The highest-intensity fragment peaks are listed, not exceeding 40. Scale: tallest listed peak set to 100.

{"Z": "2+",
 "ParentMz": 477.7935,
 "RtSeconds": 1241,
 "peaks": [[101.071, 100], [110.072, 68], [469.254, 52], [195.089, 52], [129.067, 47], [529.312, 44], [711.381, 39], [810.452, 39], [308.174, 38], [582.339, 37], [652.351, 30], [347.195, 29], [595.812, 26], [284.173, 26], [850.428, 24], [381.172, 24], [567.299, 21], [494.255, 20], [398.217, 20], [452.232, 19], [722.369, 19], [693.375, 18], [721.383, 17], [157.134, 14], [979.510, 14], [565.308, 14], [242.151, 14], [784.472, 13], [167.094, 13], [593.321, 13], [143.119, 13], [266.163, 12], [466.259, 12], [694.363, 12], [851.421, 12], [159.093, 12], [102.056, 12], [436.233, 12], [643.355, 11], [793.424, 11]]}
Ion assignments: 529.312 y5; 784.472 y8; 242.151 b3; 143.119 a2
Matches:
#1 GLAALPGVTR (confidence 90%)
Modifications: none | Chemical formula: C42H75N13O12 | Monoisotopic mass: 953.5658 Da | Precursor error: +6.9 ppm | Explained intensity: 8% | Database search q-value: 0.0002 | From protein: Molybdopterin molybdenumtransferase (DEACI_1572, A0A8S0W7M0) | Position in protein: 75-84 | Organism: Acididesulfobacillus acetoxydans
Likely also present: GALGHWVEIANHK (3+, m/z 477.92): 129.067 b2; 284.173 y2; 398.217 y3; 436.233 b5; 469.254 y4; 582.339 y5; 711.381 y6; 721.383 b7; 810.452 y7

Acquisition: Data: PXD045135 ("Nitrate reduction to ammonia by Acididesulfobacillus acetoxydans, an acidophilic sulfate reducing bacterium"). The sample was prepared from Acididesulfobacillus acetoxydans. Recorded for this sample: strain: DSM 29876; material: cells; medium: anoxic basal medium with glycerol and yeast extract; time: mid-exponential phase; treatment: nitrate as electron acceptor (20 mM nitrate). The enzyme used for digestion was trypsin. The peptide ions were fragmented by HCD; the mass spectrometer was Orbitrap Exploris 480.